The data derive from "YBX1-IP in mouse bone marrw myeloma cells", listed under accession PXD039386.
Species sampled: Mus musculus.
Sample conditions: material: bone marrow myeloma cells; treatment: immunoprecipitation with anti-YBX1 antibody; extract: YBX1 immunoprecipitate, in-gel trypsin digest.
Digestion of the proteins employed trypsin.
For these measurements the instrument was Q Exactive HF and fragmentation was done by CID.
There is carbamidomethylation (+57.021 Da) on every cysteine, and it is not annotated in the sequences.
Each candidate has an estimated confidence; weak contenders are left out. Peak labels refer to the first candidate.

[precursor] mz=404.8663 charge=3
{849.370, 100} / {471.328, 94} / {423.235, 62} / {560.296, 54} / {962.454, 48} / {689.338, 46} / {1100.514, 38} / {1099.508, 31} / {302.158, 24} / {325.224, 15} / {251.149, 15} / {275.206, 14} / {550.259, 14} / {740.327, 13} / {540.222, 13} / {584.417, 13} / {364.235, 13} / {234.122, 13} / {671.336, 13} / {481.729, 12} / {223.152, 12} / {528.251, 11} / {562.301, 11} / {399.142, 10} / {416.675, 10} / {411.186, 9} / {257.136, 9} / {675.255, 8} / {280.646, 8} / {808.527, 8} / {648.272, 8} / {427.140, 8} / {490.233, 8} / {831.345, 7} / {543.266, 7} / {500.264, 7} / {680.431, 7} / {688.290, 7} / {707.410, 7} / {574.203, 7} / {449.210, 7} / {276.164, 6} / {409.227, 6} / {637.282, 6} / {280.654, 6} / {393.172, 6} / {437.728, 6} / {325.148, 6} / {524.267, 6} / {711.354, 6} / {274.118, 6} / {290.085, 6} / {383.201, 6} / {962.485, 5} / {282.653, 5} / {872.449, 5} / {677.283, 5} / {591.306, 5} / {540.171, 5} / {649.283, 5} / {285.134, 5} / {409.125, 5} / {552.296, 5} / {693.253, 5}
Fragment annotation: 223.152 (a(2)); 251.149 (b(2)); 276.164 (y(2)); 280.654 (y(4)²⁺); 285.134 (int HF); 364.235 (b(3)); 416.675 (y(6)-NH3²⁺); 423.235 (y(3)); 427.140 (int CEH); 481.729 (y(7)²⁺); 524.267 (b(4)); 540.222 (int HICE); 543.266 (y(4)-NH3); 550.259 (y(8)²⁺); 560.296 (y(4)); 671.336 (y(5)-H2O); 689.338 (y(5)); 849.370 (y(6)); 962.454 (y(7)); 1099.508 (y(8)); 1100.514 (y(8) isotope)
Top candidate: LHICEHFTR (near certain)
Formula: C53H81N17O14S; Theoretical neutral mass: 1211.5870 Da; Precursor mass error: -8.1 ppm; Share of listed intensity explained: 55%; Bonds covered: 7 of 8; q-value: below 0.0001; Protein's organism: Mus musculus; Neutral mass: 1211.577 Da; Order taken from the database: T8-R9